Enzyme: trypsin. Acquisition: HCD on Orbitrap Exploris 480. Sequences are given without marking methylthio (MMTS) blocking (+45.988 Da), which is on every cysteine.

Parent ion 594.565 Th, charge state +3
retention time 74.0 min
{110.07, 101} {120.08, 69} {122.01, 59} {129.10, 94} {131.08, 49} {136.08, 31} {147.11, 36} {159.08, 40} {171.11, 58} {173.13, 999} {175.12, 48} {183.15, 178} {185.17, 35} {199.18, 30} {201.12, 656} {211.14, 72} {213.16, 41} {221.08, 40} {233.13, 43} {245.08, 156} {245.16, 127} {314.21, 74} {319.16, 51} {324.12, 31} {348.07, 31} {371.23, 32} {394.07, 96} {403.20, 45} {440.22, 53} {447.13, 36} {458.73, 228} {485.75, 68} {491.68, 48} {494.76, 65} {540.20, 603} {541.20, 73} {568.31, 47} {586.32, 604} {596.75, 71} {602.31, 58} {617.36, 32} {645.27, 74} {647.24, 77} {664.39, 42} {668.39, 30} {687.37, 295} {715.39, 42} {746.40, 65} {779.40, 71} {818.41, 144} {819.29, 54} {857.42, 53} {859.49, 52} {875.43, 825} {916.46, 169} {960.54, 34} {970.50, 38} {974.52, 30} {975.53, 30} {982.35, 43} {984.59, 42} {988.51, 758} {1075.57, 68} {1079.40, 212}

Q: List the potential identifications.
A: EDCVPLPYGDHGECR, 99%

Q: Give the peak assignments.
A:
- H immonium, 110.07
- Y immonium, 136.08
- y1, 175.12
- b2, 245.08
- y2, 324.12
- b3, 394.07
- y8(2+), 491.68
- y9(2+), 540.20
- y10(2+), 596.75
- y11(2+), 645.27
- y5, 647.24
- y7, 819.29
- y8, 982.35
- y9, 1079.40

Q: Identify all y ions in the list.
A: y1, y2, y5, y7, y8, y9, y10 and y11.

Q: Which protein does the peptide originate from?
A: T-kininogen 2 (P08932), residues 215 to 229 (other genes whose proteins hold it: 1).

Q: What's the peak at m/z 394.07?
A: The peak at m/z 394.07 is assigned to b3, which represents the first 3 residues (EDC), charge 1+.

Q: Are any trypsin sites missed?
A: Missed sites: 0.